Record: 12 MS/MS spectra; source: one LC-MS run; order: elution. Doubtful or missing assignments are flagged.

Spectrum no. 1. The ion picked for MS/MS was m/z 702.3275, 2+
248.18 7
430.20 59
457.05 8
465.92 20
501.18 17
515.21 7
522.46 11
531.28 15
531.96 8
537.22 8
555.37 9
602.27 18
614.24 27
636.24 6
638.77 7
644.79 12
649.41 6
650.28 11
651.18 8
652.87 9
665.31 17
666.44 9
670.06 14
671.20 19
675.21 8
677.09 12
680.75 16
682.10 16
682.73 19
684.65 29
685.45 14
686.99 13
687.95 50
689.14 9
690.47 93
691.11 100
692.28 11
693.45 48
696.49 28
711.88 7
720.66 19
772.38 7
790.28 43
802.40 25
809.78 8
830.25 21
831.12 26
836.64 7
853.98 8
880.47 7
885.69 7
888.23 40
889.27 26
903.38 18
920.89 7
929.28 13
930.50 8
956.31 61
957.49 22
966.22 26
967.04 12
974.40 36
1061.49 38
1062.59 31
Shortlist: {"C[Nethylmaleimide]ASQVGMTAPGTR": "confident, 99%"}
Chemical formula: C56H94N18O20S2
Taxon: Mus musculus
Ions assigned: b9-H2O 956.31, y4 430.20, precursor-H2O++ 693.45, y8 790.28, b9 974.40, b5 614.24, b7 802.40, b9-H2O isotope 957.49, b6 671.20, y6 602.27, b8 903.38, y5 501.18, b4 515.21, y8-H2O 772.38

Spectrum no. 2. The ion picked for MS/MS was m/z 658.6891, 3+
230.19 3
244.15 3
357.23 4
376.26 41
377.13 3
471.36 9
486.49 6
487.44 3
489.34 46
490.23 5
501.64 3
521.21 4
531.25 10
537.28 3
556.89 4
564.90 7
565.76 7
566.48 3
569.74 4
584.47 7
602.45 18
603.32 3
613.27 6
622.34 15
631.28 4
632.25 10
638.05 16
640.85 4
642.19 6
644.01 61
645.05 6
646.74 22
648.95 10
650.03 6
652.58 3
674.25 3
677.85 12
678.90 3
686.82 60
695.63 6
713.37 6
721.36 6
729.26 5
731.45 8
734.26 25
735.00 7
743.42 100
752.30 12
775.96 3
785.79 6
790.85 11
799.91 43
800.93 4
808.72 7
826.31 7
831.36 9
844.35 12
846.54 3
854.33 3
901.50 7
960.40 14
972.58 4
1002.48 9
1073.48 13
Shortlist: {"[TMT6plex]-ATEEPSGTGS[Dehydrated]DELIK[TMT6plex]": "likely, 70%", "[TMT6plex]-ATEEPSGTGSD[Dehydrated]ELIK[TMT6plex]": "unlikely, 5%"}
The site of the modification is ambiguous.
Ions assigned (first sequence): b13++ 743.42, b12++ 686.82, y2 489.34, b14++ 799.91, y1 376.26, b13-H2O++ 734.26, y3 602.45, b11++ 622.34, y8 1073.48, b12-H2O++ 677.85, b6 844.35, b14-H2O++ 790.85, y11-H2O++ 648.95, b3 531.25, a4 632.25, y2-H2O 471.36, b8 1002.48, y4 731.45, y9++ 565.76, b10++ 564.90, b7 901.50, b11-H2O++ 613.27, y2 isotope 490.23, y7 972.58, y1 isotope 377.13, y5 846.54, y8++ 537.28, y3 isotope 603.32

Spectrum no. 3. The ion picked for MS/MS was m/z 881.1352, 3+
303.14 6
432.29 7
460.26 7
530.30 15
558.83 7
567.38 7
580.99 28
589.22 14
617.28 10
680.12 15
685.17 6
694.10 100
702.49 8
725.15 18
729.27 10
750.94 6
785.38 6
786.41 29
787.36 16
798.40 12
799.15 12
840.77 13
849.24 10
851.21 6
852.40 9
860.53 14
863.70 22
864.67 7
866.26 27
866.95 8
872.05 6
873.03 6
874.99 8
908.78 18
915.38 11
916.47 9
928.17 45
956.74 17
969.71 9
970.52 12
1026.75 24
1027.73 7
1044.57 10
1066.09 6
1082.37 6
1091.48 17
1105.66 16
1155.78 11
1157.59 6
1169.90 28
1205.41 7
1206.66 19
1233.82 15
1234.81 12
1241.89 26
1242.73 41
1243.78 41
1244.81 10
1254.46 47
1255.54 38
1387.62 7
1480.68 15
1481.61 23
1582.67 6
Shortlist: {"[TMT6plex]-TEEIK[TMT6plex]TPEPLEEGPAEEAGR at M+1": "confident, 99%"}
Chemical formula: C108[13C]8H188N26[15N]2O41
Taxon: Mus musculus
Ions assigned: b8++ 694.10, y12 1254.46, b12++ 928.17, y12 isotope 1255.54, y8 786.41, b6++ 580.99, b17++ 1169.90, y17++ 1026.75, b11++ 863.70, y18++ 1091.48, b13++ 956.74, y8 isotope 787.36, y14 1480.68, b5++ 530.30, b19++ 1233.82, b3 589.22, b10++ 799.15, y9 915.38, y19++ 1155.78, y7 729.27, y10 1044.57, b4 702.49, precursor-H2O+++ 874.99, b18++ 1205.41, b2 460.26, y11 1157.59

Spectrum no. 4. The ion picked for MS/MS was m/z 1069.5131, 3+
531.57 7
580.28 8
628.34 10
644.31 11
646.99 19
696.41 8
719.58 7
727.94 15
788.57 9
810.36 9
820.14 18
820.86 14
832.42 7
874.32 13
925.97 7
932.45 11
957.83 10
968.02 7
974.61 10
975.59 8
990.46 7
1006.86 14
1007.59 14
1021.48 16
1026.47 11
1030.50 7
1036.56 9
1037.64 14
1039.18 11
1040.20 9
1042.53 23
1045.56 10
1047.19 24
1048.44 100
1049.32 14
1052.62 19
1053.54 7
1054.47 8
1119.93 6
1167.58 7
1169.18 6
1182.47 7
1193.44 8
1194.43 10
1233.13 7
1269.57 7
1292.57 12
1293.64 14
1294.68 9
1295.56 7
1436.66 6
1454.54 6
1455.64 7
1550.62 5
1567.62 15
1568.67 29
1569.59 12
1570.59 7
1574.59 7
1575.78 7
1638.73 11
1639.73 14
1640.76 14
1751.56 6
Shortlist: {"[TMT6plex]-SGSSGPETFNVGSMPSPQQQVM[Oxidation]VGQMHR at M+1": "possible, 45%", "[TMT6plex]-SGSSGPETFNVGSMPSPQQQVMVGQM[Oxidation]HR at M+1": "possible, 45%"}
The site of the modification is ambiguous.
Taxon: Mus musculus
Ions assigned (first sequence): b11++ 646.99, y14++ 820.14, y12++ 727.94, b14 1567.62, y18++ 1006.86, y7 874.32, b11 1292.57, b8 932.45, y14 1638.73, y17++ or y27-H2O+++ 957.83, y5 628.34, b10 1193.44, y12 1454.54, b14-NH3 1550.62

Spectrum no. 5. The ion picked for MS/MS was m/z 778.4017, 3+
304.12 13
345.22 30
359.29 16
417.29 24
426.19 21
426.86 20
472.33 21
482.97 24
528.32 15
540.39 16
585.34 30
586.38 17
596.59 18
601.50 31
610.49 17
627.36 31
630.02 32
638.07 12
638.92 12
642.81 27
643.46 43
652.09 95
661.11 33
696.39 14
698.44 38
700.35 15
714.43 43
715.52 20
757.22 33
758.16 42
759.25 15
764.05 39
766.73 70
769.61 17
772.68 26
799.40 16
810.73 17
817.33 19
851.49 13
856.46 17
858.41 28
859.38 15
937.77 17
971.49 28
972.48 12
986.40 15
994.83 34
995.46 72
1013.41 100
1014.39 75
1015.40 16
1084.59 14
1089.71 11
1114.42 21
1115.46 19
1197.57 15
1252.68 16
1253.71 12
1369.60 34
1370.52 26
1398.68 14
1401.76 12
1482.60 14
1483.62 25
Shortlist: {"[TMT6plex]-NALVSHLDGT[Dehydrated]TPVC[Nethylmaleimide]EDIGR": "likely, 80%"}
Ions assigned: y8 1013.41, b11-H2O++ 652.09, y8 isotope 1014.39, y18++ or b16++ 995.46, b5 714.43, y12 1369.60, b11++ 661.11, b4 627.36, b10-H2O++ 601.50, y3 345.22, y12 isotope 1370.52, precursor-H2O+++ 772.68, b7++ 482.97, b6++ 426.19, y9 1114.42, b5 isotope 715.52, y9 isotope 1115.46, y6 817.33, b10++ 610.49, b15++ 937.77, y14++ 810.73, y6-H2O 799.40, b8++ 540.39, y10 1197.57, b3 528.32, b12-H2O++ 700.35, b5-H2O 696.39, y13 1482.60, b6 851.49

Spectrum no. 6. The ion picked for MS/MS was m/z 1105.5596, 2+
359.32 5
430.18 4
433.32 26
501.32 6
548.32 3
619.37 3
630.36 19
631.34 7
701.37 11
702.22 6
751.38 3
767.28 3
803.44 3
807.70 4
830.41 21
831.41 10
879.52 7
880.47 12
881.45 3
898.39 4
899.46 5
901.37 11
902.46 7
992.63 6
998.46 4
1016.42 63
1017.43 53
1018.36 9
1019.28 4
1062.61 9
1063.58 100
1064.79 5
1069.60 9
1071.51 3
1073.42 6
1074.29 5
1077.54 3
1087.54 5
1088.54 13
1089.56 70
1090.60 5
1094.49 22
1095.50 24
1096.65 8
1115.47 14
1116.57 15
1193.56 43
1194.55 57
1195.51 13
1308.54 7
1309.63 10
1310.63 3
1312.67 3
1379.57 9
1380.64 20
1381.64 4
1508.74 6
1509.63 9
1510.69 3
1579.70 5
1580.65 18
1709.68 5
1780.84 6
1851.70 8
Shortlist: {"[TMT6plex]-EAAEAEADVPVFQYVGER at M+1": "confident, 98%"}
Chemical formula: C95[13C]4H150N23[15N]O33
Taxon: Mus musculus
Ions assigned: b8 1016.42, b10-H2O 1194.55, y10 1193.56, y9 1094.49, b6 830.41, b4 630.36, b9 1115.47, b10-H2O isotope 1195.51, y7-H2O 880.47, b5 701.37, b7 901.37, b6 isotope 831.41, y12 1379.57, b4 isotope 631.34, y11 1308.54, b7 isotope 902.46, y13 1508.74, b5 isotope 702.22, b3 501.32, a9 1087.54, b1 359.32, y14 1579.70, b2 430.18, b8-H2O 998.46, y7 898.39, y6 751.38, y9-NH3 1077.54

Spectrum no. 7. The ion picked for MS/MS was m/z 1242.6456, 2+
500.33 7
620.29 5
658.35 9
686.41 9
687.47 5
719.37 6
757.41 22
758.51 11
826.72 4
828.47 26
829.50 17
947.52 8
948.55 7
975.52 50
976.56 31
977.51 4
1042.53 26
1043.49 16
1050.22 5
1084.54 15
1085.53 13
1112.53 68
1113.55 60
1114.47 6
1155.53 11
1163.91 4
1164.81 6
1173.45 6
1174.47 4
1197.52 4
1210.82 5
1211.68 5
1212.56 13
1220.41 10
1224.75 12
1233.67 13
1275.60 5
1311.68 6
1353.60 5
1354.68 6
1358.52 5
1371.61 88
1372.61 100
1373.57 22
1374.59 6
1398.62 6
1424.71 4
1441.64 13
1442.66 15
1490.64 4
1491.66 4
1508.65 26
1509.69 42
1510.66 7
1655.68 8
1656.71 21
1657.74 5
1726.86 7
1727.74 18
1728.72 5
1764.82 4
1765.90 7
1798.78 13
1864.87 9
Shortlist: {"[TMT6plex]-GVNWAAFHPTMPLIVSGADDR at M+1": "confident, 98%"}
Chemical formula: C109[13C]4H172N29[15N]O31S
Taxon: Mus musculus
Ions assigned: y13 1371.61, b8 1112.53, b8 isotope 1113.55, b7 975.52, b7 isotope 976.56, y14 1508.65, b6 828.47, y10 1042.53, b5 757.41, b6 isotope 829.50, y10 isotope 1043.49, a8 1084.54, b11 1441.64, b5 isotope 758.51, y11-H2O 1155.53, b4 686.41, a4 658.35, y15 1655.68, a7 947.52, y16 1726.86, b3 500.33, y11 1173.45, y7 719.37, y13-NH3 1354.68, y6 620.29, b4 isotope 687.47, y13-H2O 1353.60, b14 1764.82, y14-NH3 1491.66, y11 isotope 1174.47, y14-H2O 1490.64, b11-NH3 1424.71

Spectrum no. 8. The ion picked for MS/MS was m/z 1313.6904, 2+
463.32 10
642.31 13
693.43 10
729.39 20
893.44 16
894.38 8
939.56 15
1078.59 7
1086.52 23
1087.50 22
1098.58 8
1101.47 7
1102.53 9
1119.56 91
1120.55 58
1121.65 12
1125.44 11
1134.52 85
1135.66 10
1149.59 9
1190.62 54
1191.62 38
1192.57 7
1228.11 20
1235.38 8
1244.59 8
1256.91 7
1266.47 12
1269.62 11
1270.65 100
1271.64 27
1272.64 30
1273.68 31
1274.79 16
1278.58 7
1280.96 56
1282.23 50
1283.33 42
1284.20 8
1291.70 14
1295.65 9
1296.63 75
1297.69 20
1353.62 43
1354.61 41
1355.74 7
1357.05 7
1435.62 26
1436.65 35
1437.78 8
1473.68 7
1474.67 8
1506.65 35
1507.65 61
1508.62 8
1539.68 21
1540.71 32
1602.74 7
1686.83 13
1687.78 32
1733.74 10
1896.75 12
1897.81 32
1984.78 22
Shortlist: {"[TMT6plex]-EPGESPIFWYAPESLTESK[TMT6plex] at M+1": "confident, 99%"}
Chemical formula: C116[13C]8H183N23[15N]2O37
Taxon: Mus musculus
Ions assigned: y8 1119.56, y18++ 1134.52, y8 isotope 1120.55, y9 1190.62, y10 1353.62, y10 isotope 1354.61, y9 isotope 1191.62, b11 1506.65, b9 1272.64, b10 1435.62, b8 1086.52, y11 1539.68, b5 729.39, y6 893.44, b7 939.56, b4 642.31, y12 1686.83, y2 463.32, y4 693.43, y8-NH3 1102.53, y6 isotope 894.38, a9 1244.59, y8-H2O 1101.47

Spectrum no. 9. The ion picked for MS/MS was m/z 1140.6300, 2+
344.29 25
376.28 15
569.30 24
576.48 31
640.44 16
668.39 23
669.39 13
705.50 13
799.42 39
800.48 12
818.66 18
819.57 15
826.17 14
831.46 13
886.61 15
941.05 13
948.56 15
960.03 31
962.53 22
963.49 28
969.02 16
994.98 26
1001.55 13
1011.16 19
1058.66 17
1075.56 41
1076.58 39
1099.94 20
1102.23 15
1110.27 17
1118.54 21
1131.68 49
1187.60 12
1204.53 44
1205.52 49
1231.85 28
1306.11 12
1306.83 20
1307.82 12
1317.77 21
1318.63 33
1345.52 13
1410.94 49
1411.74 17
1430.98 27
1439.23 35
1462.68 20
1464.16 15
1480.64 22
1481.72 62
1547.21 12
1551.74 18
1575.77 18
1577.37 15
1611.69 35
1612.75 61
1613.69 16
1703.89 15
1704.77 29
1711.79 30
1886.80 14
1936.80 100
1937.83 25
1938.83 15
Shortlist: {"[TMT6plex]-NPQVMYLEQ[Deamidated]ELESLK[TMT6plex]": "probable, 90%"}
Chemical formula: C96[13C]8H168N20[15N]2O32S
Taxon: Mus musculus
Ions assigned: y14 1936.80, y10 1481.72, y11 1612.75, y8 1205.52, precursor-H2O++ 1131.68, b8 1204.53, b7 1075.56, y7 1076.58, b5 799.42, y9 1318.63, y3 576.48, y14-H2O++ 960.03, y12 1711.79, b12 1704.77, b1 344.29, y14 isotope 1937.83, b3 569.30, b4 668.39, b6 962.53, b10 1462.68, b11 1575.77, y11 isotope 1613.69, y14++ 969.02, y1 376.28, b14-H2O 1886.80, y4 705.50, b4 isotope 669.39, y8-H2O or b8-NH3 1187.60

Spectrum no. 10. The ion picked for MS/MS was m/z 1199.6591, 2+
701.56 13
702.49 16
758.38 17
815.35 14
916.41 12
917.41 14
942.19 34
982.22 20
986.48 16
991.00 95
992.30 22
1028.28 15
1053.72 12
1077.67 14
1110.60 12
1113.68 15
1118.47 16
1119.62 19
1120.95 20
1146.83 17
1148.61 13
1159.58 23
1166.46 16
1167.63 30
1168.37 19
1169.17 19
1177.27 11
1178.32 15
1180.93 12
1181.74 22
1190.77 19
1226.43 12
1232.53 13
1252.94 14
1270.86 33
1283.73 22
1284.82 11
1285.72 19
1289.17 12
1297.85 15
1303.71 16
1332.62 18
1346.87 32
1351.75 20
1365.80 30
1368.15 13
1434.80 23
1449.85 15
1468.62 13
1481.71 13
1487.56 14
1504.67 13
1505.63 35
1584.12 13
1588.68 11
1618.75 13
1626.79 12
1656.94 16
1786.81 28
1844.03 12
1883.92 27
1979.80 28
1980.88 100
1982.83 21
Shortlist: {"[TMT6plex]-TSPPPAIATTIAMTLGNDLQR at M+1": "possible, 50%", "[TMT6plex]-TSPPPAIATTIAMTLGN[Deamidated]DLQR": "unlikely, 15%"}
The 1 Da shift has two readings: isotope or deamidation.
Ions assigned (first sequence): y19++ 991.00, y18++ 942.19, y12 1332.62, y10 1118.47, y6 702.49, y7 815.35, y14 1504.67, b13 1481.71, b10-H2O 1148.61, y8 916.41

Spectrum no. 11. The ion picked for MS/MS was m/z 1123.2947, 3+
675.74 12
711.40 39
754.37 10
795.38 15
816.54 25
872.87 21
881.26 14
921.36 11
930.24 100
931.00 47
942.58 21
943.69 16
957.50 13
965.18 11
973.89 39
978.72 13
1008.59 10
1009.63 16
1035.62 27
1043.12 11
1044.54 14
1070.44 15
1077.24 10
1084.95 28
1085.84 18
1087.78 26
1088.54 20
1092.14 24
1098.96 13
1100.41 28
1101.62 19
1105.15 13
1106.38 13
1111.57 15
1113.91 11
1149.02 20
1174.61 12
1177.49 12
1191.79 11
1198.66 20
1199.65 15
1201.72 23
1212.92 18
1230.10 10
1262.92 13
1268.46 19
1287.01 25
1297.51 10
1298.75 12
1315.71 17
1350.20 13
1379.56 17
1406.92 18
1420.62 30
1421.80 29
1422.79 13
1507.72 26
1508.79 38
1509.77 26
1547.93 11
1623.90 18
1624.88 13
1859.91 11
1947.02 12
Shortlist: {"[TMT6plex]-AK[TMT6plex]GEDTMSAAPLLDPIVQQFGQFSK[TMT6plex] at M+2": "probable, 90%", "[TMT6plex]-AK[TMT6plex]GEDTMSAAPLLDPIVQ[Deamidated]QFGQFSK[TMT6plex] at M+1": "unlikely, 10%"}
The 1 Da shift has two readings: isotope or deamidation.
Chemical formula: C143[13C]12H248N33[15N]3O44S
Taxon: Mus musculus
Ions assigned (first sequence): b14++ 930.24, y15++ 973.89, b10 1420.62, b10 isotope 1421.80, b17++ 1084.95, y11 1507.72, y6 942.58, b13++ 872.87, y8 1198.66, b18++ 1149.02, b19++ 1212.92, y6 isotope 943.69, y8 isotope 1199.65, y7 1070.44, y5 795.38, y17++ 1044.54, b15++ 978.72, b7-NH3 1174.61, b7 1191.79, y11++ 754.37, y9 1297.51

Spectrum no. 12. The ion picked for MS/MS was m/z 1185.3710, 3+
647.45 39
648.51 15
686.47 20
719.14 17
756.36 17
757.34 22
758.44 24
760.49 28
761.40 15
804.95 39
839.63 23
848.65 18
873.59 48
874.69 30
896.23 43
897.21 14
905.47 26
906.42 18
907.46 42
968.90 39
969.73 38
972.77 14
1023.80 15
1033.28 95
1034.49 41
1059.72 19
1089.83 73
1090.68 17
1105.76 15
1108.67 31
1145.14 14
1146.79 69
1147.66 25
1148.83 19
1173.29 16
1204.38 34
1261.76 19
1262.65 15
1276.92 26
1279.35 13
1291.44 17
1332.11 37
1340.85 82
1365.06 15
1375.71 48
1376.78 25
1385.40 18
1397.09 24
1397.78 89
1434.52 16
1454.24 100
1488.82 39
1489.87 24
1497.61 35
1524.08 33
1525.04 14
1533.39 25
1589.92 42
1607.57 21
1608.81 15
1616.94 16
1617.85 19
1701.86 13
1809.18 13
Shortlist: {"[TMT6plex]-K[TMT6plex]VPILVAQEGDSLQQLNDSSVIISALK[TMT6plex] at M+1": "possible, 40%", "[TMT6plex]-K[TMT6plex]VPILVAQEGDSLQQLN[Deamidated]DSSVIISALK[TMT6plex]": "unlikely, 25%", "[TMT6plex]-K[TMT6plex]VPILVAQEGDSLQ[Deamidated]QLNDSSVIISALK[TMT6plex]": "unlikely, 10%", "[TMT6plex]-K[TMT6plex]VPILVAQEGDSLQQ[Deamidated]LNDSSVIISALK[TMT6plex]": "unlikely, 5%"}
Taxon: Mus musculus
Ions assigned (first sequence): b23++ 1454.24, b15++ 1033.28, b22++ 1397.78, b21++ 1340.85, b16++ 1089.83, y9 or b17++ 1146.79, y6 873.59, y11 1375.71, y4 647.45, b11++ 804.95, y12 1488.82, b14++ 968.90, b24++ 1497.61, b18++ 1204.38, b6 1108.67, y6 isotope 874.69, y5 760.49, b13++ 905.47, y11 isotope 1376.78, y12 isotope 1489.87, b2 686.47, y13 isotope 1617.85, y8 1059.72, y10 1261.76, b12++ 848.65, b9++ 719.14, b20++ 1291.44, y13 1616.94, y25++ 1434.52, y10 isotope 1262.65, y4 isotope 648.51, y5 isotope 761.40, y7 972.77, b13 1809.18

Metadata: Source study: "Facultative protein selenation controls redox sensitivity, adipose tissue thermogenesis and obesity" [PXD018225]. Species: Mus musculus. The study developed a mass spectrometric method to detect selenium incorporated into proteins in place of sulfur, focusing on thermogenic adipose tissue in mice. It examined facultative selenocysteine incorporation at cysteine sites such as UCP1 C253 and the effect of dietary selenium supplementation. Digestion enzyme: trypsin. Fragment spectra were generated by CID and measured on LTQ Orbitrap Velos. Expect fragment mass errors of up to 0.5 m/z.